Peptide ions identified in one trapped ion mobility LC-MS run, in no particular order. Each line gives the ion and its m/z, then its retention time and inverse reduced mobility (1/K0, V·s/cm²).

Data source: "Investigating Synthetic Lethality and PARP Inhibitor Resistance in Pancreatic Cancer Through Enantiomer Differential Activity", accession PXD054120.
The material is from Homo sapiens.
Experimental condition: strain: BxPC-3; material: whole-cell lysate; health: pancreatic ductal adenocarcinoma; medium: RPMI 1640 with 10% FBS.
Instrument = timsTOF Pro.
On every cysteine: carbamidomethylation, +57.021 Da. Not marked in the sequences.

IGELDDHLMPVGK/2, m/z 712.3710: 32.5 min, 1/K0 1.015
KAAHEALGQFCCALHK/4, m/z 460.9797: 21.0 min, 1/K0 0.798
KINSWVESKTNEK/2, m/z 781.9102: 19.8 min, 1/K0 1.025
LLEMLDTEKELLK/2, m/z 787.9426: 42.3 min, 1/K0 1.110
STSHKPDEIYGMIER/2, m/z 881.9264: 26.1 min, 1/K0 1.098
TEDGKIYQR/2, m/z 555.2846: 12.2 min, 1/K0 0.903
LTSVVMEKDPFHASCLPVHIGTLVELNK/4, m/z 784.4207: 44.4 min, 1/K0 1.016
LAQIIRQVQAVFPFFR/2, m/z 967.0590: 53.7 min, 1/K0 1.230
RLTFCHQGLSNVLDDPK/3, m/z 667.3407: 30.0 min, 1/K0 0.894
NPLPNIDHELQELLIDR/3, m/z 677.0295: 51.9 min, 1/K0 0.861
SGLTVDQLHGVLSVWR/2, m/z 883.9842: 45.0 min, 1/K0 1.126
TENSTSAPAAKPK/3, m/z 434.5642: 10.3 min, 1/K0 0.769
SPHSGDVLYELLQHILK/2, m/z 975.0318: 55.8 min, 1/K0 1.253
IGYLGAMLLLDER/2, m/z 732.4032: 52.3 min, 1/K0 1.051
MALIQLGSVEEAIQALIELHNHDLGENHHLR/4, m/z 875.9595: 57.2 min, 1/K0 1.060
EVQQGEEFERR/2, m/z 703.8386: 15.3 min, 1/K0 0.955
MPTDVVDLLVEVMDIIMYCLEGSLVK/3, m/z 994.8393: 59.0 min, 1/K0 1.172
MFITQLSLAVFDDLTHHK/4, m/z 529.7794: 57.5 min, 1/K0 0.801
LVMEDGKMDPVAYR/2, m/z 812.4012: 29.9 min, 1/K0 1.074
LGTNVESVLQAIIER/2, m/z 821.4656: 56.4 min, 1/K0 1.125
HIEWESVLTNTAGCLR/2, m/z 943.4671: 41.8 min, 1/K0 1.144
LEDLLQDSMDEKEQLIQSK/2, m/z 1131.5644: 39.2 min, 1/K0 1.230
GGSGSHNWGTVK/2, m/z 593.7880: 12.1 min, 1/K0 0.907
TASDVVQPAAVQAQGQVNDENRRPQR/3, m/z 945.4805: 22.0 min, 1/K0 1.048
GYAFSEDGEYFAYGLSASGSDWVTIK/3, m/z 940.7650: 58.6 min, 1/K0 1.173
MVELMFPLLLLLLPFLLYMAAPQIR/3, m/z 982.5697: 58.9 min, 1/K0 1.238
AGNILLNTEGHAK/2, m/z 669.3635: 20.7 min, 1/K0 0.978
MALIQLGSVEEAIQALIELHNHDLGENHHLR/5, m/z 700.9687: 57.2 min, 1/K0 0.941
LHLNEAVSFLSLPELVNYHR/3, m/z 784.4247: 49.6 min, 1/K0 1.059
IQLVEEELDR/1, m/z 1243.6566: 33.1 min, 1/K0 1.239
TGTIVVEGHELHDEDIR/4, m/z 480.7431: 26.1 min, 1/K0 0.844
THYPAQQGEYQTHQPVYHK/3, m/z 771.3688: 15.8 min, 1/K0 0.940
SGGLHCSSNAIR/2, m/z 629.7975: 12.4 min, 1/K0 0.923
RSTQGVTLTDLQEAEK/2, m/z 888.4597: 26.8 min, 1/K0 1.106
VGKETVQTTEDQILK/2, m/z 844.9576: 25.9 min, 1/K0 1.091
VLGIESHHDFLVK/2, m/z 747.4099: 29.6 min, 1/K0 1.048
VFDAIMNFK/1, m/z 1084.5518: 41.1 min, 1/K0 1.200
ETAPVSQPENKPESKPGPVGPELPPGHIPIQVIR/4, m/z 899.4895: 34.7 min, 1/K0 1.110
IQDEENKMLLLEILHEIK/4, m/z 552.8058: 49.2 min, 1/K0 0.862
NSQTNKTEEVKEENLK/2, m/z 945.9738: 13.1 min, 1/K0 1.106
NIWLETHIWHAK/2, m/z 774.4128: 33.6 min, 1/K0 1.063
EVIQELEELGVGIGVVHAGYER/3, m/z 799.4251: 52.3 min, 1/K0 1.086
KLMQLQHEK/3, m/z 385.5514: 7.7 min, 1/K0 0.705
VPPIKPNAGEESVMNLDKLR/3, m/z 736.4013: 33.6 min, 1/K0 1.047
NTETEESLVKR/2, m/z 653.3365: 16.1 min, 1/K0 0.947
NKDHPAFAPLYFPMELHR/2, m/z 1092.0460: 39.1 min, 1/K0 1.225
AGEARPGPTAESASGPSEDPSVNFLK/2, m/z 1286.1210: 31.2 min, 1/K0 1.263
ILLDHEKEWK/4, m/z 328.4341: 22.2 min, 1/K0 0.698
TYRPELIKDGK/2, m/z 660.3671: 17.1 min, 1/K0 0.993
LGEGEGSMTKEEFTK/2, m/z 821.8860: 22.2 min, 1/K0 1.073
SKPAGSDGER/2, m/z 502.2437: 3.9 min, 1/K0 0.814
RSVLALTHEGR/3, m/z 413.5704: 16.8 min, 1/K0 0.762
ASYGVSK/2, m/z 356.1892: 8.4 min, 1/K0 0.725
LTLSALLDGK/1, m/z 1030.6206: 43.1 min, 1/K0 1.269
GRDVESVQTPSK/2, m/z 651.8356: 13.9 min, 1/K0 0.934
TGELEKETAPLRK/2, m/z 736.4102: 17.3 min, 1/K0 1.020
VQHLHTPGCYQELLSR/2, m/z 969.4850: 27.4 min, 1/K0 1.144
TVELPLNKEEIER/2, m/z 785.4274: 29.8 min, 1/K0 1.098
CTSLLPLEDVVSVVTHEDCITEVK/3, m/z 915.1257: 57.4 min, 1/K0 1.026
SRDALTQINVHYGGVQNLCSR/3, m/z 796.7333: 30.7 min, 1/K0 0.934
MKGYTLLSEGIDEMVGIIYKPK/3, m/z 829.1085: 54.5 min, 1/K0 1.083
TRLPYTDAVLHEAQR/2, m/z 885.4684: 28.2 min, 1/K0 1.111
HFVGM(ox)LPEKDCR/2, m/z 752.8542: 17.3 min, 1/K0 1.020
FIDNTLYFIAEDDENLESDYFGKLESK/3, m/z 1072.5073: 57.4 min, 1/K0 1.070
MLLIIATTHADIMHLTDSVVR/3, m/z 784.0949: 50.7 min, 1/K0 1.007
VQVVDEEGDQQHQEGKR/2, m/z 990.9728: 13.5 min, 1/K0 1.113
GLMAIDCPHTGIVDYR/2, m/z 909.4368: 34.8 min, 1/K0 1.154